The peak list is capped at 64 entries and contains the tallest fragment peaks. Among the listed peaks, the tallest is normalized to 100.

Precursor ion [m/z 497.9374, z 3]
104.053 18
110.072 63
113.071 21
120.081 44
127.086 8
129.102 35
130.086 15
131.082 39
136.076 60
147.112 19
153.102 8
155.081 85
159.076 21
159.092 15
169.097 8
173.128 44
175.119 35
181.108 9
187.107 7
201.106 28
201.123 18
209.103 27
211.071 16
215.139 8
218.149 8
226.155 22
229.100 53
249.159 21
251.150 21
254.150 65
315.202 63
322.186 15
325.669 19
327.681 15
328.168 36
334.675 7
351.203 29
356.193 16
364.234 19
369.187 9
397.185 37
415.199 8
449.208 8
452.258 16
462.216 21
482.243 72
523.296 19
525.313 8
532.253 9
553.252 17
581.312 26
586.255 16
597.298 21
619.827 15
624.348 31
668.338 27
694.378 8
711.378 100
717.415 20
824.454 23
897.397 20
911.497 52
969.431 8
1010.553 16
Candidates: {"PGVPMVSLSTAHPAK": "99%"}
Monoisotopic mass: 1490.7915 Da
Identified fragments:
147.11,y1
218.15,y2
315.20,y3
452.26,y4
523.30,y5
624.35,y6
711.38,y7
356.19,y7++
824.45,y8
911.50,y9
1010.55,y10
619.83,y12++
155.08,b2
254.15,b3
351.20,b4
482.24,b5
581.31,b6
668.34,b7
129.10,y1-H2O
130.09,y1-NH3
201.12,y2-NH3
127.09,a2
226.16,a3
169.10,int PA
181.11,int AH-CO
187.11,int VS
201.11,int PM-CO
209.10,int AH
229.10,int PM
328.17,int VPM
397.19,int STAH
415.20,int PMVS
104.05,immonium M
110.07,immonium H

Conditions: Biological source: Paracoccus denitrificans SD1. Sample conditions: material: cells. Cleaved with trypsin. Acquisition: HCD on Orbitrap Exploris 480.